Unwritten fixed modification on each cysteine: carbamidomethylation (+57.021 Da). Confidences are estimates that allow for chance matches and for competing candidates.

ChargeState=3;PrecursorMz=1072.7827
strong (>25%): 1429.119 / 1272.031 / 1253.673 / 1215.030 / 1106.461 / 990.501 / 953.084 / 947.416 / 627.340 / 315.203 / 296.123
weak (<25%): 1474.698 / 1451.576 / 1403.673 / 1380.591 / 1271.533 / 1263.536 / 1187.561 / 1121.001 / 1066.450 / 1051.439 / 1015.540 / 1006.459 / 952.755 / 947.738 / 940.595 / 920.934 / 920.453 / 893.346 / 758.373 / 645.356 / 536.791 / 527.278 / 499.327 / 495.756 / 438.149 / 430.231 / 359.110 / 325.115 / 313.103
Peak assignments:
y3	315.203
y4	430.231
y6	645.356
y10	1015.540
y11^2	536.791
y14	1403.673
y15	1474.698
y18^2	920.453
y20^2	1006.459
y22^2	1121.001
y24^2	1215.030
y27^2	1380.591
y28^2	1429.119
b28^2	1451.576
y6-18	627.340
y25-18^2	1263.536
What it could be:
1. EETPSEN[+0.9840]GMNN[+0.9840]GDHEVASEDGPSSVSKDPAK	more likely than not, 75%
2. EETPSEN[+0.9840]GMN[+0.9840]NGDHEVASEDGPSSVSKDPAK	less likely, 10%
Localization is not certain.
Measured neutral mass: 3215.326 Da

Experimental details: The digest was prepared with trypsin. Instrument of acquisition: Q Exactive.